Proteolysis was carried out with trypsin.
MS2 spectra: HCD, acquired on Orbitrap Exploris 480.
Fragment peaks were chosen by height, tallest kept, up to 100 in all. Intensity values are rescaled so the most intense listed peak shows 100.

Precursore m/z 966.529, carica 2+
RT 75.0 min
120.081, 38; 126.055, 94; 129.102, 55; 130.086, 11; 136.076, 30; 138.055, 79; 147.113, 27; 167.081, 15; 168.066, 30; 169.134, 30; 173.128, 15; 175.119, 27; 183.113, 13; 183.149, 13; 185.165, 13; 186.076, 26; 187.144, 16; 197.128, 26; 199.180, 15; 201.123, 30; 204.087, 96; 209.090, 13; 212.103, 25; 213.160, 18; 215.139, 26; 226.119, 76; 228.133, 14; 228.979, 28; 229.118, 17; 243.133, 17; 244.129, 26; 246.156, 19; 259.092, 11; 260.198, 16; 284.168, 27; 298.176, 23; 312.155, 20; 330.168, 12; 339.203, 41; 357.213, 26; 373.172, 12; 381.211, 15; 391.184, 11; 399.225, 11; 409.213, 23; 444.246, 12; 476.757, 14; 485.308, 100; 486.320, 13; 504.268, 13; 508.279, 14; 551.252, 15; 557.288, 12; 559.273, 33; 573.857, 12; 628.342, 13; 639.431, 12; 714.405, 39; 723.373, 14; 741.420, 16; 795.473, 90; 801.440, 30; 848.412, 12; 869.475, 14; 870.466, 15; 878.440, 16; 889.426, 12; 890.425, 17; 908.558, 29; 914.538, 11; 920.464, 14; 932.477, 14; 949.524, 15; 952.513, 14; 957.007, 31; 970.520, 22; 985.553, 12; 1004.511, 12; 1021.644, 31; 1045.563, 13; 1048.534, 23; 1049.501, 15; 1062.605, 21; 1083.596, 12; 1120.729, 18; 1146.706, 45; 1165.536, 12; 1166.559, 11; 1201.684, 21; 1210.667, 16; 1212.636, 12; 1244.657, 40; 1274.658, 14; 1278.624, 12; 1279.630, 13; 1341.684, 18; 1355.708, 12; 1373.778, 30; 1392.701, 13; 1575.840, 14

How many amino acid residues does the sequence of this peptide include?
A total of 17 residues.

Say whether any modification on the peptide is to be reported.
None.

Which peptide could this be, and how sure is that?
DKLSDPTILMSFVPQIK (very strong)

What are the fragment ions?
imm F (120.08), y1-H2O (129.10), y1-NH3 (130.09), y1 (147.11), b2-H2O (226.12), b2 (244.13), y2 (260.20), b3-H2O (339.20), b3 (357.21), b4 (444.25), y4 (485.31), b5 (559.27), b8 (870.47), y8 (949.52), y9 (1062.61), y12 (1373.78), y14 (1575.84)

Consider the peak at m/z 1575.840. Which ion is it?
m/z 1575.840 is identified as y14, representing the last 14 residues (SDPTILMSFVPQIK), charge 1+.

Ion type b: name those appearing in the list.
b2, b3, b4, b5 and b8.